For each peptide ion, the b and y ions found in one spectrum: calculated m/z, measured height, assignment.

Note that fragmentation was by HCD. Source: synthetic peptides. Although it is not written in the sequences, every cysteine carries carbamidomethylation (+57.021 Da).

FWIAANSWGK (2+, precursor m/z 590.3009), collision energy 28
147.113 Th / 3 (y1), 204.134 Th / 4 (y2), 334.155 Th / 79 (b2), 390.214 Th / 5 (y3), 423.727 Th / 1 (y8^2+)
447.239 Th / 9 (b3), 477.246 Th / 6 (y4), 516.767 Th / 2 (y9^2+), 518.276 Th / 2 (b4), 591.289 Th / 7 (y5)
662.326 Th / 21 (y6), 733.363 Th / 68 (y7), 846.447 Th / 100 (y8), 1032.526 Th / 5 (y9)

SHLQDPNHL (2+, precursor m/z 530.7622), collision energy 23
132.102 Th / 1 (y1), 225.098 Th / 98 (b2), 269.161 Th / 16 (y2), 338.182 Th / 45 (b3), 383.204 Th / 2 (y3)
465.215 Th / 58 (b8^2+), 466.241 Th / 14 (b4), 480.257 Th / 84 (y4), 487.246 Th / 19 (y8^2+), 581.268 Th / 98 (b5)
595.283 Th / 20 (y5), 723.342 Th / 37 (y6), 792.363 Th / 25 (b7), 836.426 Th / 100 (y7), 929.422 Th / 2 (b8)

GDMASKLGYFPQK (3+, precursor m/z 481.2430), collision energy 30
147.113 Th / 19 (y1), 173.056 Th / 27 (b2), 186.616 Th / 2 (y3^2+), 275.171 Th / 2 (y2), 304.096 Th / 9 (b3)
372.224 Th / 71 (y3), 375.133 Th / 2 (b4), 490.782 Th / 22 (y8^2+), 519.293 Th / 28 (y4), 534.298 Th / 50 (y9^2+)
569.816 Th / 100 (y10^2+), 635.337 Th / 45 (y11^2+), 682.356 Th / 9 (y5), 692.850 Th / 2 (y12^2+), 739.377 Th / 69 (y6)
760.366 Th / 2 (b8), 852.461 Th / 57 (y7), 923.429 Th / 2 (b9), 980.556 Th / 3 (y8), 1067.588 Th / 6 (y9)
1138.625 Th / 2 (y10)

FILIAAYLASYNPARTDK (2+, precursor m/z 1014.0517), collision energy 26
147.113 Th / 30 (y1), 261.160 Th / 46 (b2), 374.244 Th / 90 (b3), 487.328 Th / 38 (b4), 558.365 Th / 32 (b5)
629.402 Th / 49 (b6), 687.378 Th / 57 (y6), 735.373 Th / 8 (y13^2+), 770.891 Th / 18 (y14^2+), 792.465 Th / 59 (b7)
801.421 Th / 52 (y7), 827.433 Th / 48 (y15^2+), 883.975 Th / 83 (y16^2+), 905.549 Th / 31 (b8), 964.485 Th / 40 (y8)
976.587 Th / 42 (b9), 1051.517 Th / 100 (y9), 1122.554 Th / 96 (y10), 1235.638 Th / 78 (y11), 1398.701 Th / 68 (y12)
1469.738 Th / 46 (y13), 1540.775 Th / 42 (y14)

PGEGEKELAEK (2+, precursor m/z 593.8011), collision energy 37
147.113 Th / 98 (y1), 155.081 Th / 99 (b2), 276.155 Th / 45 (y2), 284.124 Th / 63 (b3), 341.146 Th / 19 (b4)
347.193 Th / 49 (y3), 364.167 Th / 2 (b7^2+), 420.709 Th / 6 (b8^2+), 452.243 Th / 18 (y8^2+), 456.227 Th / 2 (b9^2+)
460.277 Th / 49 (y4), 470.188 Th / 45 (b5), 516.764 Th / 10 (y9^2+), 520.748 Th / 7 (b10^2+), 545.275 Th / 87 (y10^2+)
589.319 Th / 39 (y5), 598.283 Th / 31 (b6), 717.414 Th / 47 (y6), 727.326 Th / 18 (b7), 840.410 Th / 29 (b8)
846.457 Th / 13 (y7), 903.478 Th / 77 (y8), 911.447 Th / 40 (b9), 1032.521 Th / 26 (y9), 1040.490 Th / 35 (b10)
1089.542 Th / 100 (y10)

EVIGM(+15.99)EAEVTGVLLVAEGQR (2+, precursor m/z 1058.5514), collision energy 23
175.119 Th / 16 (y1), 360.199 Th / 22 (y3), 489.242 Th / 23 (y4), 546.259 Th / 4 (b5), 560.279 Th / 100 (y5)
659.347 Th / 45 (y6), 675.302 Th / 14 (b6), 746.339 Th / 21 (b7), 772.431 Th / 35 (y7), 875.382 Th / 21 (b8)
885.515 Th / 53 (y8), 887.954 Th / 23 (y17^2+), 944.496 Th / 44 (y18^2+), 974.450 Th / 39 (b9), 984.584 Th / 13 (y9)
1041.605 Th / 48 (y10), 1075.498 Th / 20 (b10), 1132.519 Th / 4 (b11), 1142.653 Th / 64 (y11), 1231.588 Th / 21 (b12)
1241.721 Th / 28 (y12), 1344.672 Th / 16 (b13), 1370.764 Th / 18 (y13), 1441.801 Th / 16 (y14), 1457.756 Th / 5 (b14)
1556.824 Th / 13 (b15)

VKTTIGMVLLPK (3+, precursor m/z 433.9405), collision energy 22
147.113 Th / 4 (y1), 228.171 Th / 5 (b2), 235.670 Th / 12 (y4^2+), 244.166 Th / 66 (y2), 272.179 Th / 3 (b5^2+)
285.205 Th / 23 (y5^2+), 329.218 Th / 1 (b3), 350.725 Th / 12 (y6^2+), 357.250 Th / 39 (y3), 366.210 Th / 7 (b7^2+)
379.236 Th / 9 (y7^2+), 415.744 Th / 6 (b8^2+), 430.266 Th / 14 (b4), 435.778 Th / 2 (y8^2+), 470.334 Th / 100 (y4)
472.286 Th / 8 (b9^2+), 486.302 Th / 1 (y9^2+), 536.825 Th / 1 (y10^2+), 543.350 Th / 14 (b5), 569.402 Th / 83 (y5)
600.372 Th / 24 (b6), 600.873 Th / 19 (y11^2+), 700.443 Th / 18 (y6), 731.412 Th / 53 (b7), 757.464 Th / 57 (y7)
830.480 Th / 16 (b8), 870.548 Th / 2 (y8), 943.565 Th / 4 (b9)

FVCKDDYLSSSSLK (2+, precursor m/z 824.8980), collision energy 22
147.113 Th / 6 (y1), 247.144 Th / 8 (b2), 260.197 Th / 3 (y2), 347.229 Th / 2 (y3), 407.175 Th / 17 (b3)
434.261 Th / 4 (y4), 521.293 Th / 5 (y5), 535.270 Th / 5 (b4), 608.325 Th / 12 (y6), 621.814 Th / 3 (y11^2+)
650.297 Th / 7 (b5), 695.303 Th / 2 (b12^2+), 701.830 Th / 100 (y12^2+), 721.409 Th / 6 (y7), 751.364 Th / 10 (y13^2+)
751.845 Th / 5 (b13^2+), 765.324 Th / 8 (b6), 884.472 Th / 12 (y8), 928.387 Th / 3 (b7), 999.499 Th / 9 (y9)
1041.471 Th / 6 (b8), 1114.526 Th / 25 (y10), 1128.503 Th / 3 (b9), 1242.621 Th / 15 (y11), 1389.599 Th / 2 (b12)
1402.652 Th / 15 (y12), 1502.683 Th / 4 (b13)

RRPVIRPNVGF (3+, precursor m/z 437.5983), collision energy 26
157.108 Th / 28 (b2^2+), 166.086 Th / 100 (y1), 223.108 Th / 67 (y2), 255.169 Th / 3 (b4^2+), 313.210 Th / 13 (b2)
389.762 Th / 14 (b6^2+), 495.309 Th / 7 (b8^2+), 499.793 Th / 9 (y9^2+), 533.272 Th / 10 (y5), 544.844 Th / 14 (b9^2+)
573.354 Th / 48 (b10^2+), 802.457 Th / 9 (y7), 998.578 Th / 20 (y9)

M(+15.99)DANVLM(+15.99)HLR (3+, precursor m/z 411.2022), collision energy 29
175.119 Th / 52 (y1), 213.135 Th / 24 (y3^2+), 263.070 Th / 17 (b2), 286.652 Th / 33 (y4^2+), 288.203 Th / 47 (y2)
334.107 Th / 13 (b3), 343.194 Th / 44 (y5^2+), 392.729 Th / 18 (y6^2+), 425.262 Th / 100 (y3), 448.150 Th / 17 (b4)
449.750 Th / 17 (y7^2+), 485.269 Th / 5 (y8^2+), 542.782 Th / 3 (y9^2+), 547.218 Th / 22 (b5), 572.297 Th / 72 (y4)
685.381 Th / 59 (y5), 784.450 Th / 10 (y6), 898.493 Th / 3 (y7)

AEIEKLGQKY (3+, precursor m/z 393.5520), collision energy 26
182.081 Th / 6 (y1), 201.087 Th / 30 (b2), 248.132 Th / 1 (y4^2+), 304.674 Th / 1 (y5^2+), 310.176 Th / 8 (y2)
342.700 Th / 1 (b6^2+), 368.721 Th / 12 (y6^2+), 433.243 Th / 19 (y7^2+), 438.235 Th / 2 (y3), 443.214 Th / 1 (b4)
489.785 Th / 100 (y8^2+), 495.256 Th / 15 (y4), 554.306 Th / 23 (y9^2+), 608.340 Th / 14 (y5), 684.393 Th / 7 (b6)
736.435 Th / 19 (y6), 865.478 Th / 15 (y7)

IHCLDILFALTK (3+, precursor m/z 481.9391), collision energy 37
147.113 Th / 29 (y1), 248.160 Th / 84 (y2), 251.150 Th / 63 (b2), 290.179 Th / 3 (y5^2+), 361.245 Th / 31 (y3)
411.181 Th / 44 (b3), 432.282 Th / 43 (y4), 524.265 Th / 11 (b4), 579.350 Th / 71 (y5), 639.292 Th / 100 (b5)
692.434 Th / 16 (y6), 752.376 Th / 38 (b6), 865.460 Th / 3 (b7)

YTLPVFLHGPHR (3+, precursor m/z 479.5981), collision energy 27
175.119 Th / 4 (y1), 233.630 Th / 1 (y4^2+), 265.118 Th / 14 (b2), 302.159 Th / 3 (y5^2+), 312.178 Th / 1 (y2)
358.701 Th / 1 (y6^2+), 378.202 Th / 1 (b3), 409.231 Th / 3 (y3), 432.235 Th / 10 (y7^2+), 466.252 Th / 14 (y4)
481.770 Th / 7 (y8^2+), 530.296 Th / 100 (y9^2+), 586.838 Th / 41 (y10^2+), 603.311 Th / 13 (y5), 637.362 Th / 11 (y11^2+)
716.395 Th / 5 (y6), 863.464 Th / 8 (y7), 962.532 Th / 2 (y8), 1059.585 Th / 3 (y9)

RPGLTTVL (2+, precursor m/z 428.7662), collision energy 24
132.102 Th / 53 (y1), 231.170 Th / 15 (y2), 254.161 Th / 2 (b2), 313.685 Th / 3 (b6^2+), 332.218 Th / 3 (y3)
363.219 Th / 9 (b7^2+), 424.267 Th / 5 (b4), 433.266 Th / 1 (y4), 525.314 Th / 6 (b5), 626.362 Th / 76 (b6)
725.430 Th / 100 (b7)